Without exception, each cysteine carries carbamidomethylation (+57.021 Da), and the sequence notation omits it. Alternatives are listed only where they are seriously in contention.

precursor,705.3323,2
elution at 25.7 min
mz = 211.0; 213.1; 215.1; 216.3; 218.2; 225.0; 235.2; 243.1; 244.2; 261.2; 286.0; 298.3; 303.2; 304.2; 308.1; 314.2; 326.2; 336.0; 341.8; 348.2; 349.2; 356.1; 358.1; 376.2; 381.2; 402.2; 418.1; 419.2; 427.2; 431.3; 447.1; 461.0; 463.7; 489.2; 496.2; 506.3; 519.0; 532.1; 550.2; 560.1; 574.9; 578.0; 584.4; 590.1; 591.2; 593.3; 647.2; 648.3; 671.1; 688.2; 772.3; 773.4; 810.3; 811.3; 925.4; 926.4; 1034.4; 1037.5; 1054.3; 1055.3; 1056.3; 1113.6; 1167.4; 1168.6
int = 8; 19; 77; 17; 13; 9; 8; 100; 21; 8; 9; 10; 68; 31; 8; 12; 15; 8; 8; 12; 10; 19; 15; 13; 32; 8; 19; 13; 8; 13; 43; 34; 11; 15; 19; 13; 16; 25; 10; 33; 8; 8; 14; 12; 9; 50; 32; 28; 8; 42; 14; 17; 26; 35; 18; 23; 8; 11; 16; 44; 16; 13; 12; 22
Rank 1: LEIEDYGGDDKR
Assignment confidence: firm, 99%
Bonds covered: 8 of 11; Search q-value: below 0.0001; From protein: Uncharacterized protein YcdB (ycdB, O34621); Location: 28-39; Observed mass: 1408.650 Da
Interpreted peaks: 215.1 [a2]; 225.0 [b2-H2O]; 243.1 [b2]; 303.2 [y2]; 356.1 [b3]; 418.1 [y3]; 584.4 [y10(2+)]; 590.1 [y5]; 647.2 [y6]; 810.3 [y7]; 925.4 [y8]; 1054.3 [y9]; 1167.4 [y10]

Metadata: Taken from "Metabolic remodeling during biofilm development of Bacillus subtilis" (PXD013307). Species sampled: Bacillus subtilis subsp. subtilis NCIB 3610 = ATCC 6051 = DSM 10. The sample: strain: NCIB 3610; material: pellicle biofilm cells; time: 32 h. Proteins were digested with trypsin. Tandem mass spectra were obtained by HCD. Fragment m/z values are accurate only to about 0.5.